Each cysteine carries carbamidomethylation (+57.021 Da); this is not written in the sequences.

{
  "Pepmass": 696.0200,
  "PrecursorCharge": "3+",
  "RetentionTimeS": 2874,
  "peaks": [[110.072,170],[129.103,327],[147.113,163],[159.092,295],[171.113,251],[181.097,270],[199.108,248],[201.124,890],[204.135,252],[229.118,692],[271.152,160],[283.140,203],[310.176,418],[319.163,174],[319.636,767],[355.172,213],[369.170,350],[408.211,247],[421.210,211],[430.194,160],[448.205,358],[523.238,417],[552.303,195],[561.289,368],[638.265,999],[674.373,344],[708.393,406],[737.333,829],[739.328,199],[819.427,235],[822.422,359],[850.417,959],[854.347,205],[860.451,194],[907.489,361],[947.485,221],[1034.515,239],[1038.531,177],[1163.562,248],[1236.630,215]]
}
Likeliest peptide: NRHN[+0.9840]DVIPTMAQGVIEYK - fairly confident, 95%
Modifications: deamidation on N4; Molecular formula: C90H144N26O29S; Theoretical neutral mass: 2085.0313 Da; Precursor error: +3.3 ppm; Matched intensity: 65%; Bond coverage: 12 of 17; Protein's organism: Homo sapiens; Neutral mass: 2085.038 Da
Peaks accounted for: {"110.072": "imm(H)", "129.103": "y1-H2O", "147.113": "y1", "171.113": "int PT-CO", "181.097": "int PT-H2O", "199.108": "int PT", "271.152": "b2", "310.176": "y2", "319.636": "b5²⁺", "369.170": "b6²⁺", "408.211": "b3", "421.210": "y3-H2O", "523.238": "b4", "552.303": "y4", "561.289": "y10-H2O²⁺", "638.265": "b5", "708.393": "y6", "737.333": "b6", "819.427": "y7-NH3", "822.422": "a7", "850.417": "b7", "907.489": "y8", "1038.531": "y9", "1236.630": "y11"}

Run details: Species sampled: Homo sapiens. Digestion protease: trypsin. Fragmented by HCD.